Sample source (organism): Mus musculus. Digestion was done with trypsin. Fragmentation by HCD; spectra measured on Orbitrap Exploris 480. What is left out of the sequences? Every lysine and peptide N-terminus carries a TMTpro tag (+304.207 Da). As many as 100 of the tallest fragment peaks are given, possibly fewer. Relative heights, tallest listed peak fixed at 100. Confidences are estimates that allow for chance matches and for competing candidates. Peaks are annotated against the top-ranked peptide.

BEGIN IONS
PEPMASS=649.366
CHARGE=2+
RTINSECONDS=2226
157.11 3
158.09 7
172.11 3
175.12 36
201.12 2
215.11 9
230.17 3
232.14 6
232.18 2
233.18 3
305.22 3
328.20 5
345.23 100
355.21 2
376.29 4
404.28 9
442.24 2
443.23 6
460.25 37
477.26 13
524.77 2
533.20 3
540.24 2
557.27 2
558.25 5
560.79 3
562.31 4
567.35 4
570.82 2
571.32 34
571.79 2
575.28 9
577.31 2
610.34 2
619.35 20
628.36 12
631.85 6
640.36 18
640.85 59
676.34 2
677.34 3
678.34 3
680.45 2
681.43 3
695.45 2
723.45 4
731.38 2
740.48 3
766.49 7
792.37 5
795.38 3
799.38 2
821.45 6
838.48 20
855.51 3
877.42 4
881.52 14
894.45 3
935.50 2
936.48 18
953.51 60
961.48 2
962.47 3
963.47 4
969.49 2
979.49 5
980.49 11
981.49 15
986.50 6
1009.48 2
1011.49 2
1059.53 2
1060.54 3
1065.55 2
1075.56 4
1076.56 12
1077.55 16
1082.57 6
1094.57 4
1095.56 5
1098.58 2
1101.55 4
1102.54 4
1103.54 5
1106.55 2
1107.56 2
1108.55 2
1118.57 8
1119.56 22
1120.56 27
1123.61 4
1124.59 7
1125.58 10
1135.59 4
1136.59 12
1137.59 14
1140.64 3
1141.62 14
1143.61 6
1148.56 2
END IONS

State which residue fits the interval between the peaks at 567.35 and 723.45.
With a residue mass of 156.10, arginine (R) matches the gap of 156.10.

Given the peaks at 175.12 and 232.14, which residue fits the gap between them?
The step is 57.02; glycine (G) has residue mass 57.02 and matches it.

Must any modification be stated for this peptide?
The answer is no.

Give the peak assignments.
157.11 y1-H2O | 158.09 y1-NH3 | 175.12 y1 | 215.11 y2-NH3 | 232.14 y2 | 305.22 tag ion | 328.20 y3-NH3 | 345.23 y3 | 376.29 a1 | 404.28 b1 | 442.24 y4-H2O | 443.23 y4-NH3 | 460.25 y4 | 477.26 b5++ | 557.27 y5-H2O | 558.25 y5-NH3 | 562.31 b7++ | 567.35 b2 | 575.28 y5 | 640.36 p-H2O++ | 640.85 p-NH3++ | 695.45 a3 | 723.45 b3 | 731.38 y6 | 821.45 b4-NH3 | 838.48 b4 | 877.42 y7-NH3 | 894.45 y7 | 935.50 b5-H2O | 936.48 b5-NH3 | 953.51 b5 | 1123.61 b7

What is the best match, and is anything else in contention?
VYRDDIGR (confidence 99%)

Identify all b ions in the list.
b1, b2, b3, b4, b5 and b7.